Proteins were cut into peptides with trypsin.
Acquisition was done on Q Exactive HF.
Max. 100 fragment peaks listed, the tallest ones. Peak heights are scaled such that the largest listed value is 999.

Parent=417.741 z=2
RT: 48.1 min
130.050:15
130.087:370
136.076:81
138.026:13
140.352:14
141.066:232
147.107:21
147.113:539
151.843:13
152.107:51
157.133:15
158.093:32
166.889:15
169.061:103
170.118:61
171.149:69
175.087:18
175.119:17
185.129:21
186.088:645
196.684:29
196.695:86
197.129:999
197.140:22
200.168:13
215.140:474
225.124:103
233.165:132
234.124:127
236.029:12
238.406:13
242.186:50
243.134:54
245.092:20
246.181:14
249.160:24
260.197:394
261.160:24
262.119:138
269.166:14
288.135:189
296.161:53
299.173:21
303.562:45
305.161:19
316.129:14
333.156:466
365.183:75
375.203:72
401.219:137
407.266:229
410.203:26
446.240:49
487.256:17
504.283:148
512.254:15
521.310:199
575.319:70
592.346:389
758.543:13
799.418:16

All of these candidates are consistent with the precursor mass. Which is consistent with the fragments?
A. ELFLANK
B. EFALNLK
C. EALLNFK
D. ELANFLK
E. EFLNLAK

ELANFLK, choice D. In terms of matched b and y ions, the counts are 4 for A, 2 for B, 3 for C, 7 for D and 1 for E.

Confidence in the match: confident, 99%
Ion assignments:
ion	m/z
y1-NH3	130.09
y1	147.11
int. LA-CO	157.13
int. AN-CO	158.09
int. LA	185.13
int. AN	186.09
a2	215.14
b2-H2O	225.12
int. NF-CO	234.12
y2-H2O	242.19
b2	243.13
y2	260.20
y4 2+	261.16
int. NF	262.12
b3-H2O	296.16
int. LAN	299.17
int. ANF	333.16
int. NFL	375.20
y3	407.27
b4-H2O	410.20
int. LANF	446.24
y4-NH3	504.28
y4	521.31
y5-NH3	575.32
y5	592.35